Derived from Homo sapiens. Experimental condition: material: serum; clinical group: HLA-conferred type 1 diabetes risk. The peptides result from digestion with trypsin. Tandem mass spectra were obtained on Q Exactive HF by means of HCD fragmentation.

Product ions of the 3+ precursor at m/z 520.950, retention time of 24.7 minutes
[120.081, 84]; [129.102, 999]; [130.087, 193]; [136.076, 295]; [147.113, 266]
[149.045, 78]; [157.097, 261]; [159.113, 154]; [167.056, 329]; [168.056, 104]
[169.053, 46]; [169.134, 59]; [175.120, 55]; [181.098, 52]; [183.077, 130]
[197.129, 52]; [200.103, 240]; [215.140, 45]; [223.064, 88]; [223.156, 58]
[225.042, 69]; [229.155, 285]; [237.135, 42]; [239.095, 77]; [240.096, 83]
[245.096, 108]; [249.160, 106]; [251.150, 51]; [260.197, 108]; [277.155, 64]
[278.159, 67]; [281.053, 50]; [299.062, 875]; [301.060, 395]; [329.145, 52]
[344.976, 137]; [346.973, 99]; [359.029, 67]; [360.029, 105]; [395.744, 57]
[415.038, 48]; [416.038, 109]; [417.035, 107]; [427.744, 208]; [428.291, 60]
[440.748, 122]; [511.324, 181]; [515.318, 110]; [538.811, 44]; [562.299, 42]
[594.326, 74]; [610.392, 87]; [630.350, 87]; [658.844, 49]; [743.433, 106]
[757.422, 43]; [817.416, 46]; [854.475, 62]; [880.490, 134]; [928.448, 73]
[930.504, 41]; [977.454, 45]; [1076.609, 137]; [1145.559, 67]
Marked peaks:
  147.113 y1
  260.197 y2
  428.291 y4
  515.318 y5
  630.350 y6
  743.433 y7
  880.490 y8
  440.748 y8^2
  1076.609 y10
  538.811 y10^2
  157.097 b2
  130.087 y1-NH3
  249.160 y5-H2O^2
  594.326 y11-H2O^2
  658.844 y12-NH3^2
  129.102 a2
  329.145 internal AQE
  562.299 internal PVHLD
Suggested sequence: GVAQEPVHLDSPAIK (confident, 99%)
Mods: none | Elemental formula: C69H113N19O22 | Bond coverage: 9 of 14 | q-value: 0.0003 | Protein match: Alpha-1B-glycoprotein (A1BG, P04217) | Position in protein: 64-78 | Species: Homo sapiens | Neutral mass: 1559.828 Da | Residues whose order the peaks leave open: G1-V2, A3-E5, P6-V7, P12-A13